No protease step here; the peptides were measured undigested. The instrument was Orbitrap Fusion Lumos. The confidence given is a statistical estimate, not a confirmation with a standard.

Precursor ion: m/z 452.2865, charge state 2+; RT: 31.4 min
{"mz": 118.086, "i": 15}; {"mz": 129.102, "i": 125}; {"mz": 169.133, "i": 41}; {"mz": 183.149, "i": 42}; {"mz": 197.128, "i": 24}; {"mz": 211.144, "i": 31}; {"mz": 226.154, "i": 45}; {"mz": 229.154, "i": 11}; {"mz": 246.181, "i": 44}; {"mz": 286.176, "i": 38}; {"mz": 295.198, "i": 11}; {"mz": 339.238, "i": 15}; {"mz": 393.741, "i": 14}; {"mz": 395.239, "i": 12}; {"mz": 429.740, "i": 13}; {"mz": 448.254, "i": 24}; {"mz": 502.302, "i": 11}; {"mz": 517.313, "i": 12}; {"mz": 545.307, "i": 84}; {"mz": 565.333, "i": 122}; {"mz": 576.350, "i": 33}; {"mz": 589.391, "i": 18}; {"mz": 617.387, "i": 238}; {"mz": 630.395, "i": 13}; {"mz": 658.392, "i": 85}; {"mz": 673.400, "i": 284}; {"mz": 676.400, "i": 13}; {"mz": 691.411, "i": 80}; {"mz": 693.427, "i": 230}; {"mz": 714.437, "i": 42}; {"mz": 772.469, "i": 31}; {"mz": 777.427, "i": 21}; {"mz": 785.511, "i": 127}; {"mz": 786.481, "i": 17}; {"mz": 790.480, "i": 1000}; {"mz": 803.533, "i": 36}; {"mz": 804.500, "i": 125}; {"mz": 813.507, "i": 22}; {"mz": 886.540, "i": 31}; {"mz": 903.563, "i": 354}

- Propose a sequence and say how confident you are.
  LPKYGVKV
Match confidence: 99%

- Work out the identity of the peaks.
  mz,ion
118.086,y1
183.149,a2
211.144,b2
226.154,int PK
229.154,y2-NH3
246.181,y2
339.238,b3
448.254,int KYGV
502.302,b4
545.307,int PKYGV
565.333,y5
630.395,a6
658.392,b6
673.400,int PKYGVK
676.400,y6-NH3
693.427,y6
786.481,b7
790.480,y7
903.563,precursor

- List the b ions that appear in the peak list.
  b2, b3, b4, b6 and b7.